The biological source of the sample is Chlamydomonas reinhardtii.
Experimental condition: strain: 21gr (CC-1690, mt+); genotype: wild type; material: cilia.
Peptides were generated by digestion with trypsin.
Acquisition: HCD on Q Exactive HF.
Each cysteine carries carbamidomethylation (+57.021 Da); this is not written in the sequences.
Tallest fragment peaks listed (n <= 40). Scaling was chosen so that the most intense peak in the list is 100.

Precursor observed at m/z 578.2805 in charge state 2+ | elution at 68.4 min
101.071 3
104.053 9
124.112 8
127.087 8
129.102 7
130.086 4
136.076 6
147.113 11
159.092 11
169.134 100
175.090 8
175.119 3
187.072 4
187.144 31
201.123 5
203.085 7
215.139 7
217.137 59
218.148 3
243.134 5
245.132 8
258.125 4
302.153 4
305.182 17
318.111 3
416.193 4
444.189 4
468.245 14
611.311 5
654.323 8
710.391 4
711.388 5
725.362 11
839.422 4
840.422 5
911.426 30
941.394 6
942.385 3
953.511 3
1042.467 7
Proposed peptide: LMGEAWYSAK
Match confidence: 0.99
Other candidates: -
Modified residues: none; Monoisotopic mass: 1154.5430 Da; Precursor mass error: +3.0 ppm; Intensity explained: 51%; Bonds covered: 9 of 9; Residues whose order the peaks leave open: none
Ion assignments: 104.053 [immonium M], 129.102 [y1-H2O], 130.086 [y1-NH3], 136.076 [immonium Y], 147.113 [y1], 159.092 [immonium W], 187.072 [int(GE)], 201.123 [y2-NH3], 217.137 [a2], 218.148 [y2], 245.132 [b2], 258.125 [int(AW)], 302.153 [b3], 305.182 [y3], 318.111 [int(MGE)], 444.189 [int(GEAW)], 468.245 [y4], 654.323 [y5], 725.362 [y6], 911.426 [y8], 1042.467 [y9]